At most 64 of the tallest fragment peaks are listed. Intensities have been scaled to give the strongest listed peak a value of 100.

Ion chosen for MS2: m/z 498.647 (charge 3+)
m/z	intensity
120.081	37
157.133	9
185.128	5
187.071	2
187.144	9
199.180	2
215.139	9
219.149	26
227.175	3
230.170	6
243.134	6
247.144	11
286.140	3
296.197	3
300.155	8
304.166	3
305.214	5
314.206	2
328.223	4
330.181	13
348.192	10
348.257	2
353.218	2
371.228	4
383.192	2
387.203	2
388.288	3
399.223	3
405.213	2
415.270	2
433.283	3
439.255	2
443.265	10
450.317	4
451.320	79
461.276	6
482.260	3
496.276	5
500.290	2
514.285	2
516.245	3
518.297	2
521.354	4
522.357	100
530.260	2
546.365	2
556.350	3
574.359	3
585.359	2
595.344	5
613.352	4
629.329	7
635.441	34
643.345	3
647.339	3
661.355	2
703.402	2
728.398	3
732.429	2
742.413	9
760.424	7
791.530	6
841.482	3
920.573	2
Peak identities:
451.320 y1
522.357 y2
635.441 y3
791.530 y5
920.573 y6
247.144 b2
348.192 b3
461.276 b4
574.359 b5
703.402 b6
760.424 b7
330.181 b3-H2O
443.265 b4-H2O
556.350 b5-H2O
742.413 b7-H2O
841.482 b8-H2O
219.149 a2
433.283 a4
546.365 a5
732.429 a7
157.133 LA-CO internal
185.128 LA internal
187.071 EG internal
187.144 TI-CO internal
199.180 IL-CO internal
215.139 TI internal
227.175 IL internal
243.134 LE internal
286.140 EGV internal
296.197 VTI-H2O internal
300.155 LEG internal
314.206 VTI internal
328.223 TIL internal
399.223 LEGV internal
120.081 F immonium
305.214 tag ion
Best candidate: FVTILEGVLAK(tmtpro) (very strong)
Formula: C65[13C]7H121N13[15N]2O18 | Theoretical neutral mass: 1492.9190 Da | Explained intensity: 84% | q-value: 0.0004 | Protein: Calcium-dependent secretion activator 1 (Cadps, Q62717) | Organism: Rattus norvegicus

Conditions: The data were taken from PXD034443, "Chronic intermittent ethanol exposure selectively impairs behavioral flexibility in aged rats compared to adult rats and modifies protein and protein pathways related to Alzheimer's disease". The material is from Rattus norvegicus. Sample conditions: material: hippocampus; time: young adult (8 weeks old at start); tmt mix: ethanol gavage and water gavage rats; fraction: 17. The proteins underwent trypsin digestion. Mass spectrometer: Q Exactive HF.